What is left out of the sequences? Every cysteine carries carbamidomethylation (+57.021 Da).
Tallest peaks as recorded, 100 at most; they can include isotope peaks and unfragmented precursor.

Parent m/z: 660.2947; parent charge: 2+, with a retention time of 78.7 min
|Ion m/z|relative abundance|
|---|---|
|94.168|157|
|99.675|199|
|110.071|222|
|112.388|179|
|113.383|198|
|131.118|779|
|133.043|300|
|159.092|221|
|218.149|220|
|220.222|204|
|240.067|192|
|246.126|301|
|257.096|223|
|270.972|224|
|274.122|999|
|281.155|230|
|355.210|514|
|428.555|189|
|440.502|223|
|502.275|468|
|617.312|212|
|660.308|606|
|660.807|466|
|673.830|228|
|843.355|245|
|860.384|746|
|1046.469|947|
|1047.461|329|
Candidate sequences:
1. ICWNEDFHAK [0.99]
Modified residues: only the fixed ones
Theoretical neutral mass: 1318.5765 Da
Neutral mass: 1318.575 Da
Ion assignments: 110.071 -> immonium H, 133.043 -> immonium C(cam), 159.092 -> immonium W, 218.149 -> y2, 246.126 -> a2, 274.122 -> b2, 355.210 -> y3, 502.275 -> y4, 617.312 -> y5, 843.355 -> y7-NH3, 860.384 -> y7, 1046.469 -> y8

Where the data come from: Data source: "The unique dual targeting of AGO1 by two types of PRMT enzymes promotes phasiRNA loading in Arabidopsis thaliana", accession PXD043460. The biological source of the sample is Arabidopsis thaliana. The study examines arginine methylation of the Arabidopsis silencing effector AGO1 and the PRMT enzymes responsible. An AGO1 protein band excised from SDS-PAGE was digested and analysed by LC-MS/MS to map symmetric and asymmetric arginine dimethylation sites. Experimental condition: extract: in-gel trypsin digest. Proteins were proteolysed with trypsin. MS/MS acquired on Q Exactive.